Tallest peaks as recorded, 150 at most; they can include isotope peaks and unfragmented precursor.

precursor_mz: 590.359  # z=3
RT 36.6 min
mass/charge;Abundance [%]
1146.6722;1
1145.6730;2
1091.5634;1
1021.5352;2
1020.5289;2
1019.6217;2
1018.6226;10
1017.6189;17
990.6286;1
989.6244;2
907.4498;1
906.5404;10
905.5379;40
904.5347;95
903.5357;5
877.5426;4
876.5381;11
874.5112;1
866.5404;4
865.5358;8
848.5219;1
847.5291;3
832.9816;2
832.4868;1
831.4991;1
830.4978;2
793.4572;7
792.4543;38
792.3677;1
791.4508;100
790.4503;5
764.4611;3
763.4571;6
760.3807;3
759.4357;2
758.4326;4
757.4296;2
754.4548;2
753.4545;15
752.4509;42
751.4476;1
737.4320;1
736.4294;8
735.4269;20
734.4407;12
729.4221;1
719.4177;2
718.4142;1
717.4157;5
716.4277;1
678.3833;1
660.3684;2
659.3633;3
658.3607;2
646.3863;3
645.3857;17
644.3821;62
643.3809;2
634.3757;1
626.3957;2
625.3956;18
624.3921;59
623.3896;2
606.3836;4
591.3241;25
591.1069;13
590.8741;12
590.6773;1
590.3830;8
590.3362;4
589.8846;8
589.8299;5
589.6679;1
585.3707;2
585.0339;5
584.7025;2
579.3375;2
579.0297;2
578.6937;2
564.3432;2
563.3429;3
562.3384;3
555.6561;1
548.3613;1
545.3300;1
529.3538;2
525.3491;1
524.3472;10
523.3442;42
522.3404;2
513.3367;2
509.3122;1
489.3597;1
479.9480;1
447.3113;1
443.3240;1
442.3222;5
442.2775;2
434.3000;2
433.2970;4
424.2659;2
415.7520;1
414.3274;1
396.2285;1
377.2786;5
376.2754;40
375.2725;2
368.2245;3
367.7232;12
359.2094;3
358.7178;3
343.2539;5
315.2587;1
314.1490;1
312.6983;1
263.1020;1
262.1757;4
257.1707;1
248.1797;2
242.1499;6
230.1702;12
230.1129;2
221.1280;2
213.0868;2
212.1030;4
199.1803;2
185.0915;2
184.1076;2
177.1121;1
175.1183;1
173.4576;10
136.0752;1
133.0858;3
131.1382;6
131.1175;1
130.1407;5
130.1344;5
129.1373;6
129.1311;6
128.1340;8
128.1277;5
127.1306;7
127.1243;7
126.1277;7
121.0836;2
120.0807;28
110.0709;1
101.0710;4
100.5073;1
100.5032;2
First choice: [TMT6plex]-LVSDFLIQTFK[TMT6plex] [99%]
Modified residues: a TMT 6/10/11-plex tag on the N-terminus and a TMT 6/10/11-plex tag on K11
Molecular formula: C79[13C]8H139N15[15N]2O21
Theoretical neutral mass: 1768.0541 Da
Cleavages seen: 10 of 10
Source protein: Dynein axonemal heavy chain 3 (DNAH3, Q8TD57)
Organism: Homo sapiens
Order not shown by the fragments: none
Matched peaks:
101.07: immonium Q
120.08: immonium F
121.08: immonium F M+1
126.13: reporter ion
127.12: reporter ion
127.13: reporter ion
128.13: reporter ion
128.13: reporter ion
129.13: reporter ion
129.14: reporter ion
130.13: reporter ion
130.14: reporter ion
131.14: reporter ion
212.10: internal QT-H2O
230.11: internal QT
230.17: intact tag
242.15: internal IQ
262.18: y2²⁺
263.10: internal DF
312.70: y3²⁺
315.26: a1
343.25: b1
367.72: y4-H2O²⁺
368.22: y4-H2O²⁺ M+1
376.28: y1
377.28: y1 M+1
414.33: a2
424.27: y5-H2O²⁺
442.32: b2
443.32: b2 M+1
523.34: y2
524.35: y2 M+1
525.35: y2 M+2
529.35: b3
606.38: y3-H2O
624.39: y3
625.40: y3 M+1
626.40: y3 M+2
644.38: b4
645.39: b4 M+1
646.39: b4 M+2
734.44: y4-H2O
735.43: y4-NH3
736.43: y4-NH3 M+1
737.43: y4-NH3 M+2
752.45: y4
753.45: y4 M+1
754.45: y4 M+2
763.46: a5
764.46: a5 M+1
791.45: b5
792.45: b5 M+1
793.46: b5 M+2
847.53: y5-H2O
865.54: y5
866.54: y5 M+1
876.54: a6
877.54: a6 M+1
904.53: b6
905.54: b6 M+1
906.54: b6 M+2
989.62: a7
990.63: a7 M+1
1017.62: b7
1018.62: b7 M+1
1019.62: b7 M+2
1145.67: b8
1146.67: b8 M+1

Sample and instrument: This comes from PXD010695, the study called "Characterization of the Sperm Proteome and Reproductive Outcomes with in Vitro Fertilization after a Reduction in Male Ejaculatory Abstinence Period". Sampled organism(s): Homo sapiens. Recorded for this sample: material: sperm from semen; clinical group: normal. The protein sample was treated with trypsin for digestion. These are HCD spectra acquired on Orbitrap Fusion.